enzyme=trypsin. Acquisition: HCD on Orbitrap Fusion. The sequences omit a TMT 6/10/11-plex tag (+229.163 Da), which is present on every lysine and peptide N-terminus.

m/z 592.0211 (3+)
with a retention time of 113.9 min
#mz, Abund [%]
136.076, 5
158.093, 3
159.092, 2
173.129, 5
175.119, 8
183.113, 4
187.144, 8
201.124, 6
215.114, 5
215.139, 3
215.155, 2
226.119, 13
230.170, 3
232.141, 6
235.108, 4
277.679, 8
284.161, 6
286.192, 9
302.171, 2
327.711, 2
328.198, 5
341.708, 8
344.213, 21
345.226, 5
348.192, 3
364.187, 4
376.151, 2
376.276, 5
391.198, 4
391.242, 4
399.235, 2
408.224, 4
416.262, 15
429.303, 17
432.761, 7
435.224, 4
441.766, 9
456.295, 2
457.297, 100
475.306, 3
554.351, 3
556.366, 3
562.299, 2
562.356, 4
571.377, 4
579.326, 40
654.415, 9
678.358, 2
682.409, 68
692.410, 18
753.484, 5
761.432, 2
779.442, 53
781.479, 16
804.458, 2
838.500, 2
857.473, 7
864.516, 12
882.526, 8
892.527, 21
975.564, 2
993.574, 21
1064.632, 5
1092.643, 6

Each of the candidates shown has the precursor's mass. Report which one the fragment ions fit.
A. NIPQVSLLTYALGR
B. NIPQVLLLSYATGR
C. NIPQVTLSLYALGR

C, peptide NIPQVTLSLYALGR.

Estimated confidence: 99%
Peak labels: 175.119: y1, 232.141: y2, 345.226: y3, 416.262: y4, 579.326: y5, 692.410: y6, 779.442: y7, 892.527: y8, 993.574: y9, 1092.643: y10, 344.213: b1, 457.297: b2, 554.351: b3, 682.409: b4, 781.479: b5, 882.526: b6, 158.093: y1-NH3, 215.114: y2-NH3, 328.198: y3-NH3, 399.235: y4-NH3, 562.299: y5-NH3, 761.432: y7-H2O, 975.564: y9-H2O, 864.516: b6-H2O, 1064.632: b8-H2O, 429.303: a2, 654.415: a4, 753.484: a5, 173.129: int VT-CO, 183.113: int VT-H2O, 187.144: int TL-CO, 201.124: int VT, 215.139: int TL, 226.119: int PQ, 235.108: int YA, 284.161: int TLS-H2O, 302.171: int TLS, 348.192: int LYA, 364.187: int SLY, 435.224: int SLYA, 136.076: immonium Y, 230.170: tag ion